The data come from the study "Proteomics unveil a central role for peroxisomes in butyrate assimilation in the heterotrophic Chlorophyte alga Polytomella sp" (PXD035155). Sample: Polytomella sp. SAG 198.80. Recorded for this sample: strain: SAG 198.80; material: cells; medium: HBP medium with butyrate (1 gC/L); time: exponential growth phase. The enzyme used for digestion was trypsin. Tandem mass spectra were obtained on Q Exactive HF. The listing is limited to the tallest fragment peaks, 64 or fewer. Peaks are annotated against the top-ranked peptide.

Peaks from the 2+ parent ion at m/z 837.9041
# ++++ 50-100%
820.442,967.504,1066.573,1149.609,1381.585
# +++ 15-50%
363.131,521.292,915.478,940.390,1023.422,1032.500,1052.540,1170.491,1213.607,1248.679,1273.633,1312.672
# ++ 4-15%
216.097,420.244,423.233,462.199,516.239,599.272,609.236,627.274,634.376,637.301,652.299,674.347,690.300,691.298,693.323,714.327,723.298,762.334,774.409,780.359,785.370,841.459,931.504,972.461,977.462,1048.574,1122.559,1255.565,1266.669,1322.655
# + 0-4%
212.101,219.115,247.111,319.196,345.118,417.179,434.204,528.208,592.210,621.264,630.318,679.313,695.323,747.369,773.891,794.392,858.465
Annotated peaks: 319.196: y3, 420.244: y4, 521.292: y5, 634.376: y6, 820.442: y8, 967.504: y9, 1066.573: y10, 1213.607: y11, 1312.672: y12, 216.097: b2, 363.131: b3, 462.199: b4, 609.236: b5, 1255.565: b11, 1149.609: y11-64, 1248.679: y12-64, 345.118: b3-18, 592.210: b5-17, 1023.422: b9-18, 434.204: a4, 219.115: int. M[Oxidation]V-28, 247.111: int. M[Oxidation]V
Rank 1: TNM[Oxidation]VM[Oxidation]VFGEITTTAK - 99%
PTMs: oxidation on M3 and oxidation on M5
Calculated mass: 1673.8004 Da
Precursor error: -4.1 ppm
Intensity explained: 57%
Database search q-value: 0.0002
Protein match: S-adenosylmethionine synthase (PPAR00522_LOCUS7771, A0A7S0YBR9)
Residues: 51-65
Precursor neutral mass: 1673.794 Da